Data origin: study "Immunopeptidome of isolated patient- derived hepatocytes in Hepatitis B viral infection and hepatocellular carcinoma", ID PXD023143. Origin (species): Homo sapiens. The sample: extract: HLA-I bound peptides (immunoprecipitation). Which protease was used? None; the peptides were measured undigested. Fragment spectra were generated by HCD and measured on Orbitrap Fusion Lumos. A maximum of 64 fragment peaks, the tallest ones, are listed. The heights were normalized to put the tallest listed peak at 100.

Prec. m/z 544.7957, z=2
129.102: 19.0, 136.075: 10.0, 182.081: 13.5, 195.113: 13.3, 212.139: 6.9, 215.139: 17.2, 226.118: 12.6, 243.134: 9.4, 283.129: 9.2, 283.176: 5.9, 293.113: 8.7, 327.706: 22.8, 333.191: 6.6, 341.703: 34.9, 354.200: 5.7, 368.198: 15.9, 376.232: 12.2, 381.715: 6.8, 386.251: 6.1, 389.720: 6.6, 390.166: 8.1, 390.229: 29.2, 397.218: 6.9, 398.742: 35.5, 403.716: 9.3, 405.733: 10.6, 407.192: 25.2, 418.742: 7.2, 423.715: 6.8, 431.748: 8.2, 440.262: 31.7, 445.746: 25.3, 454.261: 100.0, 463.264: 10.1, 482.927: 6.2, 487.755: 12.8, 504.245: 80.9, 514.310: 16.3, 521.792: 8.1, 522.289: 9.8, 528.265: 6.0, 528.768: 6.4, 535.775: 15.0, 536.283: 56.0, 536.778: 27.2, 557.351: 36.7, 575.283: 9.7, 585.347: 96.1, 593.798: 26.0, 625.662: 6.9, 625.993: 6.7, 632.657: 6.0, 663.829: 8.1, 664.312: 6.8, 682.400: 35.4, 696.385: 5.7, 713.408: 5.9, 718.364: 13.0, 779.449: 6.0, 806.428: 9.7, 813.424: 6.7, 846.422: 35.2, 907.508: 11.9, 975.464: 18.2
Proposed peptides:
1. RTKQAPPQY	near certain
Mods: none | Elemental formula: C48H77N15O14 | Calculated mass: 1087.5774 Da | Share of listed intensity explained: 56% | Precursor neutral mass: 1087.577 Da | Stretches of unproven order: R1-K3
Peaks accounted for:
129.102: 19.0 (none), 136.075: 10.0 (imm(Y)), 182.081: 13.5 (y1), 195.113: 13.3 (internal PP), 212.139: 6.9 (none), 215.139: 17.2 (none), 226.118: 12.6 (internal PQ), 243.134: 9.4 (none), 283.129: 9.2 (none), 283.176: 5.9 (none), 293.113: 8.7 (y2-NH3), 327.706: 22.8 (none), 333.191: 6.6 (b6-NH3 2+), 341.703: 34.9 (b6 2+), 354.200: 5.7 (none), 368.198: 15.9 (none), 376.232: 12.2 (none), 381.715: 6.8 (b7-NH3 2+), 386.251: 6.1 (b3), 389.720: 6.6 (none), 390.166: 8.1 (y3-NH3), 390.229: 29.2 (b7 2+), 397.218: 6.9 (none), 398.742: 35.5 (none), 403.716: 9.3 (none), 405.733: 10.6 (none), 407.192: 25.2 (y3), 418.742: 7.2 (none), 423.715: 6.8 (none), 431.748: 8.2 (none), 440.262: 31.7 (none), 445.746: 25.3 (b8-NH3 2+), 454.261: 100.0 (b8 2+), 463.264: 10.1 (none), 482.927: 6.2 (none), 487.755: 12.8 (none), 504.245: 80.9 (y4), 514.310: 16.3 (b4), 521.792: 8.1 (none), 522.289: 9.8 (none), 528.265: 6.0 (none), 528.768: 6.4 (none), 535.775: 15.0 (none), 536.283: 56.0 (parent-NH3 2+), 536.778: 27.2 (none), 557.351: 36.7 (a5), 575.283: 9.7 (y5), 585.347: 96.1 (b5), 593.798: 26.0 (none), 625.662: 6.9 (none), 625.993: 6.7 (none), 632.657: 6.0 (none), 663.829: 8.1 (none), 664.312: 6.8 (none), 682.400: 35.4 (b6), 696.385: 5.7 (none), 713.408: 5.9 (none), 718.364: 13.0 (none), 779.449: 6.0 (b7), 806.428: 9.7 (none), 813.424: 6.7 (none), 846.422: 35.2 (none), 907.508: 11.9 (b8), 975.464: 18.2 (none)